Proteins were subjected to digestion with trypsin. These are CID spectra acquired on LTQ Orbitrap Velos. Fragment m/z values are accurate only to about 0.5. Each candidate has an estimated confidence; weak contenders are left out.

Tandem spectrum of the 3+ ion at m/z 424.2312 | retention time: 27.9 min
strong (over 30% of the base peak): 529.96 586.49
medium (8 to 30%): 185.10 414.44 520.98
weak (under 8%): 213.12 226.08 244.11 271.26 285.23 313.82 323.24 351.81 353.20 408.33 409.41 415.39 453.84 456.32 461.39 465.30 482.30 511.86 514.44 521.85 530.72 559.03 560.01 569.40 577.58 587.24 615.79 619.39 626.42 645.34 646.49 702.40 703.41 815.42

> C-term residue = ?
K, that is, lysine.

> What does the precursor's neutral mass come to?
Taking the proton mass 1.00728 off the m/z and then multiplying by 3 gives 1269.672 Da.

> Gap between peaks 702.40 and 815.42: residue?
Taking the difference yields 113.02, in agreement with leucine or isoleucine (L/I), residue mass 113.08.

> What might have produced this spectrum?
VLENIGYTHPK
Match confidence: very high

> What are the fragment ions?
185.10: a2, 213.12: b2, 244.11: y2, 313.82: b6^2, 323.24: y5^2, 351.81: y6^2, 482.30: y4, 514.44: b9^2, 520.98: y9-18^2, 529.96: y9^2, 586.49: y10^2, 645.34: y5, 646.49: y5 M+1, 702.40: y6, 703.41: y6 M+1, 815.42: y7

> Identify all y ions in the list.
y2, y4, y5, y6, y7, y9 and y10.

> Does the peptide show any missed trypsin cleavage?
Zero.

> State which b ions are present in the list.
b2, b6 and b9.

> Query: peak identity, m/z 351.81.
m/z 351.81 is assigned as y6^2, that is, the last 6 residues (GYTHPK), charge 2+.